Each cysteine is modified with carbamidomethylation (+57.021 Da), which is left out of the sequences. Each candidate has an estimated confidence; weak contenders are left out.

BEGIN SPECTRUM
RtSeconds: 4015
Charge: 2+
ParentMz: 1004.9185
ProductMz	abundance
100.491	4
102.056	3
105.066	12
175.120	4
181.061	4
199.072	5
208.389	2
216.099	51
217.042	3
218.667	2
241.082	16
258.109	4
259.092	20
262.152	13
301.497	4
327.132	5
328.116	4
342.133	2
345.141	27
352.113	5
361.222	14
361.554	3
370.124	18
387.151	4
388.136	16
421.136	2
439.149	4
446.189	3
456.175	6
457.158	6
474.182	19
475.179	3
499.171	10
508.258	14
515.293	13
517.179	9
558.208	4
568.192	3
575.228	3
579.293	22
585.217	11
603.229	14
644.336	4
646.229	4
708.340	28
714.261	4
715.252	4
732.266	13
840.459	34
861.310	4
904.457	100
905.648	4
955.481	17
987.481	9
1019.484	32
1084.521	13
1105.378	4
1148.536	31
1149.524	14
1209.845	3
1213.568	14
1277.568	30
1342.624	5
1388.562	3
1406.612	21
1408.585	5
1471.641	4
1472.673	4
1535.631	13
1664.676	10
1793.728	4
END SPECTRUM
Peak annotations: 102.056 immonium E; 175.120 y1; 199.072 b2-NH3; 216.099 b2; 241.082 int(EE-H2O); 258.109 int(QE); 259.092 int(EE); 262.152 y2; 327.132 b3-H2O; 328.116 b3-NH3; 345.141 b3; 361.222 y3; 370.124 int(EEE-H2O); 387.151 int(QEE); 388.136 int(EEE); 446.189 a4; 456.175 b4-H2O; 457.158 b4-NH3; 474.182 b4; 508.258 y4; 515.293 y5-CH4SO; 517.179 int(EEEE); 575.228 a5; 579.293 y5; 585.217 b5-H2O; 603.229 b5; 644.336 y6-CH4SO; 708.340 y6; 714.261 b6-H2O; 715.252 b6-NH3; 732.266 b6; 840.459 y8-CH4SO; 861.310 b7; 904.457 y8; 955.481 y9-CH4SO; 1019.484 y9; 1084.521 y10-CH4SO; 1105.378 b9; 1148.536 y10; 1213.568 y11-CH4SO; 1277.568 y11; 1406.612 y12; 1535.631 y13; 1664.676 y14; 1793.728 y15
Match: SQEEEEEEDPVEAM[+15.9949]VSR (confidence 99%)
Modified residues: oxidation on M14
Elemental formula: C79H125N21O38S
Matched intensity: 85%
Measured neutral mass: 2007.822 Da
Order taken from the database: S1-Q2, P10-V11

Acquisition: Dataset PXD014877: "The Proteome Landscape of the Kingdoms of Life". Proteolysis was carried out with trypsin. Note that the data were acquired on Q Exactive with HCD fragmentation.